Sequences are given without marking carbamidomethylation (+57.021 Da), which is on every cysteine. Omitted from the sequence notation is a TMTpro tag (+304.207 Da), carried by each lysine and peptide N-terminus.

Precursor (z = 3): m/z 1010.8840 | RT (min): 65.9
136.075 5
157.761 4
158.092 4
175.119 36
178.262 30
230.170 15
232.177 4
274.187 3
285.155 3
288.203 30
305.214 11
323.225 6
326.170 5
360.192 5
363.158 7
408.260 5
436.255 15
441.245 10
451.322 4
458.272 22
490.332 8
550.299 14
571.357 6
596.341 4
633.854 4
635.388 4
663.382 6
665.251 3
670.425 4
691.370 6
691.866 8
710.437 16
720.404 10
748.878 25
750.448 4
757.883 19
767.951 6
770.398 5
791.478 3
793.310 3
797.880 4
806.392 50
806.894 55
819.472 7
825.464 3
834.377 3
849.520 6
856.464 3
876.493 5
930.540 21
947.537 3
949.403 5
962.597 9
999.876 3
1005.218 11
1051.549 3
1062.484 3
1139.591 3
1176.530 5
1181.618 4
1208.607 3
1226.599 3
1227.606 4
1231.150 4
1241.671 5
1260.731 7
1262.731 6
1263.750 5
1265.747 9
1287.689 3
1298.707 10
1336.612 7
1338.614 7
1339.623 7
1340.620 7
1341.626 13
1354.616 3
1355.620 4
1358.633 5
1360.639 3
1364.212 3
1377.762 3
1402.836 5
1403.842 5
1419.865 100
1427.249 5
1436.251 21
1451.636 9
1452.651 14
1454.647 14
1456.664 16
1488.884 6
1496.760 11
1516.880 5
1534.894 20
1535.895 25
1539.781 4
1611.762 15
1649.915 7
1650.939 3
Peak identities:
- imm. Y, 136.075
- y1-NH3, 158.092
- y1, 175.119
- y2, 274.187
- int(NLG), 285.155
- tag ion, 305.214
- int(PYV), 360.192
- a1, 408.260
- b1, 436.255
- y4-NH3, 441.245
- y4, 458.272
- int(GK), 490.332
- b2, 550.299
- y5, 571.357
- b9++, 633.854
- a3, 635.388
- b3, 663.382
- y6, 670.425
- b10++, 691.370
- b10++ M+1, 691.866
- y10++, 710.437
- b4, 720.404
- b11++, 748.878
- int(GKPY), 750.448
- y11++, 767.951
- a5, 791.478
- b12-NH3++, 797.880
- b12++, 806.392
- b12++ M+1, 806.894
- b5, 819.472
- y12++, 825.464
- b6, 876.493
- y8, 930.540
- b7, 947.537
- y10-NH3, 1402.836
- y10-NH3 M+1, 1403.842
- y10, 1419.865
- b11, 1496.760
- y11-H2O, 1516.880
- y11, 1534.894
- y11 M+1, 1535.895
- b12, 1611.762
- y12, 1649.915
Suggested sequence: MNLGVGAYRDDN[Deamidated]GKPYVLPSVR (high)
PTMs: deamidation on N12
Chemical formula: C122[13C]14H218N32[15N]4O39S
Precursor error: +1.6 ppm
Bonds covered: 17 of 21
Species: Mus musculus
Precursor neutral mass: 3029.630 Da
Order not shown by the fragments: Y8-R9, G13-K14, P15-Y16, P19-S20

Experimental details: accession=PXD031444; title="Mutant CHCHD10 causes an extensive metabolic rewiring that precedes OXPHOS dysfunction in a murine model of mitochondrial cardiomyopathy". organism=Mus musculus. Recorded for this sample: material: heart. The proteins were cleaved with trypsin. Instrument: Orbitrap Fusion Lumos, HCD.